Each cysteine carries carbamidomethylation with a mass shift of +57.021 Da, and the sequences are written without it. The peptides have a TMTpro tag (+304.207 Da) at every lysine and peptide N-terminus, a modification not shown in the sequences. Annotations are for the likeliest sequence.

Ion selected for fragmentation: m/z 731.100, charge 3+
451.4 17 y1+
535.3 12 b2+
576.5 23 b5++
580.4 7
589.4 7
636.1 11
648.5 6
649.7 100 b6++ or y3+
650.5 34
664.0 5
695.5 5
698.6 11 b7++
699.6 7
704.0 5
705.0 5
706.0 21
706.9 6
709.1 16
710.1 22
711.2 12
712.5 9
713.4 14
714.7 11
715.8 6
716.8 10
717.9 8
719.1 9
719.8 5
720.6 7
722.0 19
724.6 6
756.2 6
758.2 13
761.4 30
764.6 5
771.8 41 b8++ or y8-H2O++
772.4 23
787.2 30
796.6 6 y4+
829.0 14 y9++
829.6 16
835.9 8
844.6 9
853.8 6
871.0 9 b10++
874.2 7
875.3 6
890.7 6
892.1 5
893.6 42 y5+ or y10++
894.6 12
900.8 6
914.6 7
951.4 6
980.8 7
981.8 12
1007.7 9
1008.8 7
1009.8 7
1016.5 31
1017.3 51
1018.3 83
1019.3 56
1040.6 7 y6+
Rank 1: TEPSKFPFPTK
Certainty: 0.99
Not ruled out: none close
PTMs: only the fixed ones
Chemical formula: C85[13C]21H166N16[15N]6O26
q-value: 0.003
Source protein: AF4/FMR2 family member 4 (AFF4, Q9UHB7)
Protein positions: 340-350
Neutral mass: 2190.278 Da
Order not fixed by the main ion series: T1-E2, P3-K5, F6-P7, F8-T10

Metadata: The sample was sourced from Homo sapiens. The sample: strain: HEK293A; material: cells; extract: streptavidin pulldown of biotinylated proteins; multiplexed conditions: Galphaq(Q209L)-TurboID, Galphaq(wild type)-TurboID, TurboID-CaaX control. For digestion, trypsin was used. Fragmentation by CID; spectra measured on Orbitrap Fusion. Fragment m/z values are accurate only to about 0.5.